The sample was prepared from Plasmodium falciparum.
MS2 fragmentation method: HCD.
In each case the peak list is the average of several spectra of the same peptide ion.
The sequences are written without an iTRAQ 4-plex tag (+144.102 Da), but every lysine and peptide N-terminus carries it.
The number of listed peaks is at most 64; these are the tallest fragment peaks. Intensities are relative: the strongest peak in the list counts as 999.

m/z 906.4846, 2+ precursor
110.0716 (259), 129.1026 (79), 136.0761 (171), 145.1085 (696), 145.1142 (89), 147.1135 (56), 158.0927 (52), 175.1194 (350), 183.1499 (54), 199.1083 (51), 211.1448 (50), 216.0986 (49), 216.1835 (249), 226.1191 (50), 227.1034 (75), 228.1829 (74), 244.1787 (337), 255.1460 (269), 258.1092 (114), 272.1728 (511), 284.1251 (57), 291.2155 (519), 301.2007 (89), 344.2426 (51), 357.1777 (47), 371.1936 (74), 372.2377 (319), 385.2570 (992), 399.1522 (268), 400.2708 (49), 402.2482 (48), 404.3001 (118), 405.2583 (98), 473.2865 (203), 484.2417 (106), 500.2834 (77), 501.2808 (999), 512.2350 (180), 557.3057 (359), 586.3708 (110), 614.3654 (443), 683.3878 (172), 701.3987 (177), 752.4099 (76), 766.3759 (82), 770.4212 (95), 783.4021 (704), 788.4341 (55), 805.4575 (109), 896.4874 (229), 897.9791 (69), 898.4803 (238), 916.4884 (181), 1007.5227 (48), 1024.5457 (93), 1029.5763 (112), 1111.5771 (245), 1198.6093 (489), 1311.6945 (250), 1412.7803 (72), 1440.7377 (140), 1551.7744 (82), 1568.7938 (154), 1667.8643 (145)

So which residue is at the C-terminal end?
Arginine, i.e. R.

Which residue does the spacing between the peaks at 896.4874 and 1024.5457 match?
Measured gap 128.0583 versus residue mass 128.0586: a match to glutamine (Q).

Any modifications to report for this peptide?
No, none.

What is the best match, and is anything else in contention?
VQELSSQLPEGDIPR - 99%

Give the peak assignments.
145.1085 intact tag | 158.0927 y1-NH3 | 175.1194 y1 | 183.1499 int LP-CO | 199.1083 int PE-CO | 211.1448 int LP | 216.0986 int SQ | 216.1835 a1 | 227.1034 int PE | 244.1787 b1 | 255.1460 y2-NH3 | 258.1092 int QE | 272.1728 y2 | 284.1251 int PEG | 344.2426 a2 | 371.1936 int QEL | 372.2377 b2 | 385.2570 y3 | 399.1522 int PEGD | 473.2865 a3 | 500.2834 y4 | 501.2808 b3 | 512.2350 int PEGDI | 557.3057 y5 | 586.3708 a4 | 614.3654 b4 | 683.3878 b5-H2O | 701.3987 b5 | 766.3759 y7-NH3 | 770.4212 b6-H2O | 783.4021 y7 | 788.4341 b6 | 896.4874 y8 | 897.9791 precursor-NH3++ | 898.4803 b7-H2O | 916.4884 b7 | 1007.5227 y9-NH3 | 1024.5457 y9 | 1029.5763 b8 | 1111.5771 y10 | 1198.6093 y11 | 1311.6945 y12 | 1440.7377 y13 | 1551.7744 y14-NH3 | 1568.7938 y14

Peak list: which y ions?
y1, y2, y3, y4, y5, y7, y8, y9, y10, y11, y12, y13 and y14.

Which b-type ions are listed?
b1, b2, b3, b4, b5, b6, b7 and b8.

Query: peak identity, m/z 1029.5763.
The peak at m/z 1029.5763 is the ion b8, which here means the first 8 residues (VQELSSQL), charge 1+.